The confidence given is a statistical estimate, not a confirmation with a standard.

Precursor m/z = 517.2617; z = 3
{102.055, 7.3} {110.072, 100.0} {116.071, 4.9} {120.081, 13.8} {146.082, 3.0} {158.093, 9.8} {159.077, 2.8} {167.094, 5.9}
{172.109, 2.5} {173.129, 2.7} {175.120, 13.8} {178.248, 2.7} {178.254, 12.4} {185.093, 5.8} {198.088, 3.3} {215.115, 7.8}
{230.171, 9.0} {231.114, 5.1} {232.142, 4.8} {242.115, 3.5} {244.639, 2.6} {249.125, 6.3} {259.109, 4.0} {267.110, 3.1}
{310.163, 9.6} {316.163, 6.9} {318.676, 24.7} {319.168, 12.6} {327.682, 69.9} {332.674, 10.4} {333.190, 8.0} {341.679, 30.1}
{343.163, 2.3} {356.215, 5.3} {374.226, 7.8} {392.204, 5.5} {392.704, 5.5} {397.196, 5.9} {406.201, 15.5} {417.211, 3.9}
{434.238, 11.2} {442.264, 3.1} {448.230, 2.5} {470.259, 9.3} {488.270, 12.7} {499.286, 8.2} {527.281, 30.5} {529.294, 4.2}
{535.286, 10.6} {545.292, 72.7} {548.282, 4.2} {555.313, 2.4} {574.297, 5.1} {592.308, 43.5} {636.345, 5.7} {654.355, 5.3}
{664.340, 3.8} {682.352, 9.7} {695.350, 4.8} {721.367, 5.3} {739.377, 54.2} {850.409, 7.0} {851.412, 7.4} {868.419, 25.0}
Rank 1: no peptide assigned
Neutral mass: 1548.763 Da

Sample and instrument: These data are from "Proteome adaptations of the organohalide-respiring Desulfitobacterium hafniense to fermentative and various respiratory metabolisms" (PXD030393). Species sampled: Desulfitobacterium hafniense DCB-2. The sample: strain: DCB-2; material: cells; extract: OFF-Gel peptide fraction; fraction: 09. For digestion, trypsin was used. Instrument: Orbitrap Fusion Lumos (fragmentation by HCD).